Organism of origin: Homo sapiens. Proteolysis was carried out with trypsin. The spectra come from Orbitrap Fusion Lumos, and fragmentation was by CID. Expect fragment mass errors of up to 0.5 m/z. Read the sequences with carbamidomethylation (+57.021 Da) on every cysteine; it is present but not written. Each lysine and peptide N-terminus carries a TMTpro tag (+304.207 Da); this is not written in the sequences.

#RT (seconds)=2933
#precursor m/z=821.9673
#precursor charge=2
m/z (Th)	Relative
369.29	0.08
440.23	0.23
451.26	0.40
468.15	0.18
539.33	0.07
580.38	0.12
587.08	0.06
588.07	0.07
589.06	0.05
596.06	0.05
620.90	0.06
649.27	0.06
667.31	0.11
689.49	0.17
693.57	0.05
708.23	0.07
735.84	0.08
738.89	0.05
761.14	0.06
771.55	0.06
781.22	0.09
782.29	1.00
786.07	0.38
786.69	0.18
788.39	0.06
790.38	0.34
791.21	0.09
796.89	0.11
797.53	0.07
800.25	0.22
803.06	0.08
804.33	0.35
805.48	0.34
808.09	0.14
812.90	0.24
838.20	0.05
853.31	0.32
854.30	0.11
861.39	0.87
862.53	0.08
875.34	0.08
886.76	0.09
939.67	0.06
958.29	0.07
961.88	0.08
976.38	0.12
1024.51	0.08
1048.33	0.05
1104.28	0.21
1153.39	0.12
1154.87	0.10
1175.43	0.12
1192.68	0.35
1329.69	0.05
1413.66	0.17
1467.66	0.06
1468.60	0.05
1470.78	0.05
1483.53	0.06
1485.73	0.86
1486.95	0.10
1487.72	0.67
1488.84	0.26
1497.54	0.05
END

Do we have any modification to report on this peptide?
No.

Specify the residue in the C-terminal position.
Lysine, symbol K.

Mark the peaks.
y1 +K at 451.26 | y2 +E at 580.38 | y3 +I at 693.57 | y4 +P at 790.38 | y5 +A at 861.39 | y6 +D at 976.38 | y8 +GA at 1104.28 | y9 +A at 1175.43 | b1 +Y at 468.15 | b2 +A at 539.33 | b3 +G at 596.06 | b4 +A at 667.31 | b5 +D at 782.29 | b6 +A at 853.31 | b9 +PIE at 1192.68 | y6-H2O at 958.29 | b4-H2O at 649.27 | a1 at 440.23 | precursor-H2O^2+ at 812.90 | y4 M+1 at 791.21 | b6 M+1 at 854.30 | y5 M+1 at 862.53

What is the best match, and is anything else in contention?
YAGADAPIEK
Probability: 0.99